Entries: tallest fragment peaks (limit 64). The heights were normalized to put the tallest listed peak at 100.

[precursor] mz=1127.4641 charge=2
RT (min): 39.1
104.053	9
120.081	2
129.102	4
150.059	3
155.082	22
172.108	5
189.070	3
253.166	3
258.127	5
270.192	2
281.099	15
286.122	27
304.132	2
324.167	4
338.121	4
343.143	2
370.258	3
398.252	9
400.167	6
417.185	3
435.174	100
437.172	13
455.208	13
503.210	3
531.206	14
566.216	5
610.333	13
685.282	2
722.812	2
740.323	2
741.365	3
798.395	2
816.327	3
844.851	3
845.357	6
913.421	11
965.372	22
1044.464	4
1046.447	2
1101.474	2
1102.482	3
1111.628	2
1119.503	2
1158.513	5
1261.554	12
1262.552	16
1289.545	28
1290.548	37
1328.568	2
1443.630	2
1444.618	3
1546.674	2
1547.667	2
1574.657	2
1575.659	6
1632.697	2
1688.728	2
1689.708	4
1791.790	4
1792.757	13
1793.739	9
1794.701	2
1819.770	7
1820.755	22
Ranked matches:
1) LRGAPDMGDMGGMPGMGGMPGMM (0.99)
PTMs: none; Formula: C89H148N26O28S7; Theoretical neutral mass: 2252.9001 Da; Explained intensity: 74%; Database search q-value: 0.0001; Residues the ladder does not order: L1-R2, G3-A4, P5-D6, P14-G15
Fragment annotation: immonium M = 104.053, y1+ = 150.059, internal PG = 155.082, internal MG = 189.070, b2-NH3+ = 253.166, b2+ = 270.192, y2+ = 281.099, internal GMP = 286.122, y3+ = 338.121, internal GGMP = 343.143, a4+ = 370.258, b4+ = 398.252, internal PGMGG = 400.167, y4+ = 435.174, internal PGMGGM = 531.206, y5+ = 566.216, b6+ = 610.333, b14-NH3++ = 685.282, b7+ = 741.365, b8+ = 798.395, b18++ = 844.851, b18++ M+1 = 845.357, b9+ = 913.421, y10+ = 965.372, b10+ = 1044.464, b11+ = 1101.474, b11+ M+1 = 1102.482, b12+ = 1158.513, a13+ = 1261.554, a13+ M+1 = 1262.552, b13+ = 1289.545, b13+ M+1 = 1290.548, b15+ = 1443.630, a16+ = 1546.674, a16+ M+1 = 1547.667, b16+ = 1574.657

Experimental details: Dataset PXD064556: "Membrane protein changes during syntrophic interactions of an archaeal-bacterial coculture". The study covers Nitratidesulfovibrio vulgaris str. Hildenborough and Methanococcus maripaludis S2. Experimental condition: treatment: monoculture; material: whole cells; medium: CCMA medium, anaerobic, 37 °C; time: stationary phase. Proteolytic enzyme: trypsin. Acquired on Orbitrap Exploris 480 with HCD.